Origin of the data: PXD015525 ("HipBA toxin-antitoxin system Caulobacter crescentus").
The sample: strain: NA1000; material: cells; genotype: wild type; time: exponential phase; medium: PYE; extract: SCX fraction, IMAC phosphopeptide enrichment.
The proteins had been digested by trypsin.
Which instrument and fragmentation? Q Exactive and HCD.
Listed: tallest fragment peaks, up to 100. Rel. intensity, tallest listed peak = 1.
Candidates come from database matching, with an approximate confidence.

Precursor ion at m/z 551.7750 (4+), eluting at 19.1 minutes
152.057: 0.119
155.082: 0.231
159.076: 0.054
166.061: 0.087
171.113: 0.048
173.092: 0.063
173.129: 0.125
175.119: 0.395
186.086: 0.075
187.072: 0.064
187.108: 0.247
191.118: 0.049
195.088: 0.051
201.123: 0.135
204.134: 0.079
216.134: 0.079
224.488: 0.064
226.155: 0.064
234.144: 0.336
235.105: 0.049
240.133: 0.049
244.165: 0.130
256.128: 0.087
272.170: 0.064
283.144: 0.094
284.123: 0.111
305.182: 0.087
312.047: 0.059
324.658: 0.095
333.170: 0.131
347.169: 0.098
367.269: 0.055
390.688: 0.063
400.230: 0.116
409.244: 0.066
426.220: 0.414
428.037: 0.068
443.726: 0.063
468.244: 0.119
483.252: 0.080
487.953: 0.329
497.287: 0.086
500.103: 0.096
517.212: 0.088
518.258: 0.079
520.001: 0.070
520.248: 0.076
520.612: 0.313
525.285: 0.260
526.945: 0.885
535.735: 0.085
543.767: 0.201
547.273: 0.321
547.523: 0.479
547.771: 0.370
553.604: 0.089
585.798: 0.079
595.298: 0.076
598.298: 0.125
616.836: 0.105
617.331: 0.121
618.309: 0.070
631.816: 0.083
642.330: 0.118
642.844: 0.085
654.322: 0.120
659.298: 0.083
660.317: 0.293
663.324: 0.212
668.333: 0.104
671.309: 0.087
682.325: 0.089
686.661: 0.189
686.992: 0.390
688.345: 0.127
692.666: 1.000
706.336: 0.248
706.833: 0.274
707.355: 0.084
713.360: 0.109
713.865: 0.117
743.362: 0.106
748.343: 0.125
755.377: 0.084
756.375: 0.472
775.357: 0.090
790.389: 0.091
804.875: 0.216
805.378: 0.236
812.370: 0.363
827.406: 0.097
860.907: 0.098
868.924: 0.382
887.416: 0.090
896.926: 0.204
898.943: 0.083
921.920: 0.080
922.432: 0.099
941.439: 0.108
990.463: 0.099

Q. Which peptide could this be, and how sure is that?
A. KPGESGHSVMERADAALYASK
Match probability: 99%
Competing matches: none found

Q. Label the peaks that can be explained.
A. y20(3+) = 692.666, p-NH3(4+) = 547.523, y14(2+) = 756.375, b20(3+) 13C = 686.992, b17(2+) = 868.924, p-NH3(4+) 13C = 547.771, b16(2+) = 812.370, y2 = 234.144, p-H2O(4+) = 547.273, y19(3+) = 660.317, y12(2+) = 663.324, y17(2+) = 896.926, b20(3+) = 686.661, y17(3+) = 598.298, y12-H2O(2+) = 654.322, y4 = 468.244, internal-PGE = 284.123, b18-H2O(2+) = 941.439, b7(2+) = 347.169, y3 = 305.182, y2-H2O = 216.134, b2 = 226.155, b8(2+) = 390.688

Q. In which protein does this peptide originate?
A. diguanylate cyclase (dgcB, A0A0H3CAN8), residues 313 to 333.

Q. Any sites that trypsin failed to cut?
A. Total missed: 1 (after R12).

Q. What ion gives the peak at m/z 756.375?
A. Ion y14(2+) is the peak at m/z 756.375: the last 14 residues (SVMERADAALYASK), charge 2+.

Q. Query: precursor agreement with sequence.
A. m/z (calc) = 551.7746; error = +0.8 ppm.